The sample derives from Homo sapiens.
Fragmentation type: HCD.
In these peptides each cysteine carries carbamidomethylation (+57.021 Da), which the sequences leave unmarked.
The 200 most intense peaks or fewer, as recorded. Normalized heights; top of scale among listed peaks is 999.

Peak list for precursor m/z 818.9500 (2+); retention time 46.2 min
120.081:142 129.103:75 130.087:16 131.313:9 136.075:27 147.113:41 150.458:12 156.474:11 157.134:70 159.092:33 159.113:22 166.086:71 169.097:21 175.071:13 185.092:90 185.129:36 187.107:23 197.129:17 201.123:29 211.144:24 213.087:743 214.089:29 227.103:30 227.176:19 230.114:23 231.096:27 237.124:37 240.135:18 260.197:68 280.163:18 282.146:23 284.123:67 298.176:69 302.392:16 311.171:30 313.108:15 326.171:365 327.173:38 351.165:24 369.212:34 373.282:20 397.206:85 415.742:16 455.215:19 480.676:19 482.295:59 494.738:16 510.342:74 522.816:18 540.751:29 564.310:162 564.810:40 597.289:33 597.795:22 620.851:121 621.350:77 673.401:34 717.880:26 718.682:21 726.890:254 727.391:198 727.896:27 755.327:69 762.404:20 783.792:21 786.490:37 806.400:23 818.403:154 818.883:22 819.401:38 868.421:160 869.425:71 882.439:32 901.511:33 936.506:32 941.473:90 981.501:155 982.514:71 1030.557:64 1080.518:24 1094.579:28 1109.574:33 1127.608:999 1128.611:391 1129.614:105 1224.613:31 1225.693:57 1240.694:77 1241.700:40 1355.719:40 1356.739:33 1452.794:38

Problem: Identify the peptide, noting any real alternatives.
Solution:
1) LAPDLPEDLYHLIK, probability 99%

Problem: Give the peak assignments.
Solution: 129.10 -> y1-H2O; 130.09 -> y1-NH3; 136.08 -> Imm-Y; 147.11 -> y1; 157.13 -> a2; 169.10 -> internal AP; 185.09 -> internal PD-CO; 185.13 -> b2; 211.14 -> internal LP; 213.09 -> internal PD; 214.09 -> internal PD M+1; 227.10 -> internal PE; 227.18 -> internal LI; 260.20 -> y2; 284.12 -> internal APD; 326.17 -> internal PDL; 327.17 -> internal PDL M+1; 369.21 -> a4; 373.28 -> y3; 397.21 -> b4; 455.22 -> internal DLPE; 510.34 -> y4; 564.31 -> y9²⁺; 564.81 -> y9²⁺ M+1; 620.85 -> y10²⁺; 621.35 -> y10²⁺ M+1; 673.40 -> y5; 717.88 -> y12-H2O²⁺; 726.89 -> y12²⁺; 727.39 -> y12²⁺ M+1; 727.90 -> y12²⁺ M+2; 762.40 -> y13²⁺; 786.49 -> y6; 901.51 -> y7; 1030.56 -> y8; 1127.61 -> y9; 1128.61 -> y9 M+1; 1129.61 -> y9 M+2; 1240.69 -> y10; 1241.70 -> y10 M+1; 1355.72 -> y11; 1452.79 -> y12

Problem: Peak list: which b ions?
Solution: b2 and b4.